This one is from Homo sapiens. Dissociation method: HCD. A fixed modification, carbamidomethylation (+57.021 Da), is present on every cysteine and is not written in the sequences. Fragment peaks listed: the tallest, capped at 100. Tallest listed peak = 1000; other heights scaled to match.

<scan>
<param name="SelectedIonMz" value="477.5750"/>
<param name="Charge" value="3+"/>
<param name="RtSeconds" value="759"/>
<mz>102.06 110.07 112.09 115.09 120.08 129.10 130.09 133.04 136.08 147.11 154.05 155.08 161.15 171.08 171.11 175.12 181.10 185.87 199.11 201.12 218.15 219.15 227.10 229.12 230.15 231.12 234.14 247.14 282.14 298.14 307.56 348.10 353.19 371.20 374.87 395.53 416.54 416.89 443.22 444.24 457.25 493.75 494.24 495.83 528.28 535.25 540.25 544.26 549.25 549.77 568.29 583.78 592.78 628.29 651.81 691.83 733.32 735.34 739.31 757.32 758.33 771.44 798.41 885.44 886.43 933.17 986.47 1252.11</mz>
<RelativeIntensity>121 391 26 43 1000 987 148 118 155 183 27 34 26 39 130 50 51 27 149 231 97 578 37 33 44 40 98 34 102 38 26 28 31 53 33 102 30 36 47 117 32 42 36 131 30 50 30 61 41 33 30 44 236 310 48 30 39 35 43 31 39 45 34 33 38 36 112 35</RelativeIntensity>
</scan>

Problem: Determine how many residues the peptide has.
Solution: Peptide length = 12 residues.

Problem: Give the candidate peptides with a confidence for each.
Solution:
1. FVPTTKEPCHSK (prob. 99%)

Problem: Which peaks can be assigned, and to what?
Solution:
102.06  imm. E
110.07  imm. H
120.08  imm. F
129.10  y1-H2O
130.09  y1-NH3
133.04  imm. C(cam)
147.11  y1
171.11  int(PT-CO)
181.10  int(PT-H2O)
199.11  int(PT)
219.15  a2
227.10  int(EP)
230.15  int(TK)
234.14  y2
247.14  b2
353.19  y3-H2O
371.20  y3
395.53  y10^3
443.22  y7^2
493.75  y8^2
528.28  b5-H2O
535.25  y9-H2O^2
544.26  y9^2
583.78  y10-H2O^2
592.78  y10^2
628.29  y5
739.31  y6-H2O
757.32  y6
885.44  y7
986.47  y8